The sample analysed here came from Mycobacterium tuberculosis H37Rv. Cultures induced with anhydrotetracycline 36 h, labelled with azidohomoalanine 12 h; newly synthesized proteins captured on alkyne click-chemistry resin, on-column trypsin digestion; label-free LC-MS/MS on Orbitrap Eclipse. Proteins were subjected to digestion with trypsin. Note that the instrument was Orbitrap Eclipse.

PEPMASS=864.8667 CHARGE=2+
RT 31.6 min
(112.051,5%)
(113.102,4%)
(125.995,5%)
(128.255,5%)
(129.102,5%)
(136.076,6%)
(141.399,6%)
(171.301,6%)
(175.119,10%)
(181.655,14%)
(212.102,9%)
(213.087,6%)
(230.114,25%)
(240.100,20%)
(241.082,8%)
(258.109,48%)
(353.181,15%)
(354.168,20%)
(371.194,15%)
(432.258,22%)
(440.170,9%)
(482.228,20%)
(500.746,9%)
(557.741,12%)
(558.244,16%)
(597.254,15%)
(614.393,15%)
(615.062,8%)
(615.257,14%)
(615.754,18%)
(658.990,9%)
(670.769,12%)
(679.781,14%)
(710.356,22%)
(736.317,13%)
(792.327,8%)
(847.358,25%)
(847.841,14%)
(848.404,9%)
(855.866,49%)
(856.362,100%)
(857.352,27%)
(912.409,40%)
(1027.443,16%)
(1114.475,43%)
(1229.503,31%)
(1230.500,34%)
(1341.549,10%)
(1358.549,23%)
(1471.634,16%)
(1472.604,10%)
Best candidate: QEIEN(deam)SDSDYDREK, probability 0.99
Share of listed intensity explained: 73%
Backbone bonds with an ion: 8 of 13
Protein: Chaperonin GroEL 2 (groEL2, P9WPE7)
Observed mass: 1727.719 Da
Residues the ladder does not order: Q1-E2, S8-D9, Y10-D11, R12-K14
Labelled peaks:
856.36,p-NH3(2+)
855.87,p-H2O(2+)
258.11,b2
1114.48,y9
912.41,y7
1230.50,y10+i
1229.50,y10
230.11,a2
1358.55,y11
710.36,y5
432.26,y3
354.17,b3-NH3
240.10,b2-H2O
482.23,b4-H2O
1471.63,y12
1027.44,y8
597.25,b5-H2O
371.19,b3
353.18,b3-H2O
615.26,b5
679.78,y11(2+)
736.32,y12(2+)
670.77,y11-H2O(2+)
557.74,y9(2+)
792.33,y13-NH3(2+)
241.08,b2-NH3
136.08,Y immonium
129.10,y1-H2O